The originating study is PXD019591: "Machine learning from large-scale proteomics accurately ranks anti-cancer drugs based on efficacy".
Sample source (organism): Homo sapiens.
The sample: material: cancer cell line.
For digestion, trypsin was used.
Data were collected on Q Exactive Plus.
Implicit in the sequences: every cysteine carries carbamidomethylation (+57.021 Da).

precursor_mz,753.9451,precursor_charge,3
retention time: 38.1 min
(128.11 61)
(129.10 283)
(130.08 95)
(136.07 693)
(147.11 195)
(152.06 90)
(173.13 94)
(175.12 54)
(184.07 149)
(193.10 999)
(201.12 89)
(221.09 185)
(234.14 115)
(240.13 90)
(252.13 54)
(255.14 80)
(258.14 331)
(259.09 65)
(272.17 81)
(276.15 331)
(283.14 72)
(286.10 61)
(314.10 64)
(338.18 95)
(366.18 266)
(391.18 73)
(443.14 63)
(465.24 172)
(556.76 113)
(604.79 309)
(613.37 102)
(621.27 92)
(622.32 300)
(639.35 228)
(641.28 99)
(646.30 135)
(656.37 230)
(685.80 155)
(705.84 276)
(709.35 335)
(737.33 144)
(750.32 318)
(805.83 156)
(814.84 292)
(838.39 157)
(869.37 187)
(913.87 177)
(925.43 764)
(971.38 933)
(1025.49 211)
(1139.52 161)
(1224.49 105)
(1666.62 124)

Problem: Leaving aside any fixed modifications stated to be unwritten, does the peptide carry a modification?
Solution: Yes, it has phosphorylation on S4.

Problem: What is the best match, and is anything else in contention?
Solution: GYDS[Phospho]EEEEESRPMSYDEK - 99%

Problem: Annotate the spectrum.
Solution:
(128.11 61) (none)
(129.10 283) (y1-H2O)
(130.08 95) (y1-NH3)
(136.07 693) (immonium Y)
(147.11 195) (y1)
(152.06 90) (none)
(173.13 94) (none)
(175.12 54) (none)
(184.07 149) (none)
(193.10 999) (a2)
(201.12 89) (none)
(221.09 185) (b2)
(234.14 115) (none)
(240.13 90) (none)
(252.13 54) (none)
(255.14 80) (none)
(258.14 331) (y2-H2O)
(259.09 65) (internal EE)
(272.17 81) (none)
(276.15 331) (y2)
(283.14 72) (none)
(286.10 61) (none)
(314.10 64) (none)
(338.18 95) (none)
(366.18 266) (none)
(391.18 73) (y3)
(443.14 63) (none)
(465.24 172) (none)
(556.76 113) (y9^2)
(604.79 309) (none)
(613.37 102) (none)
(621.27 92) (y10^2)
(622.32 300) (none)
(639.35 228) (none)
(641.28 99) (y5)
(646.30 135) (none)
(656.37 230) (none)
(685.80 155) (y11^2)
(705.84 276) (none)
(709.35 335) (none)
(737.33 144) (none)
(750.32 318) (y12^2)
(805.83 156) (y13-H2O^2)
(814.84 292) (y13^2)
(838.39 157) (none)
(869.37 187) (y7)
(913.87 177) (y15-H3PO4^2)
(925.43 764) (none)
(971.38 933) (y16-H3PO4^2)
(1025.49 211) (none)
(1139.52 161) (none)
(1224.49 105) (none)
(1666.62 124) (none)

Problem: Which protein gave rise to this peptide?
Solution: Bromodomain-containing protein 2 (BRD2, P25440), residues 630 to 647.

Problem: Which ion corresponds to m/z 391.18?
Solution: m/z 391.18 is labelled y3, which refers to the last 3 residues (DEK), charge 1+.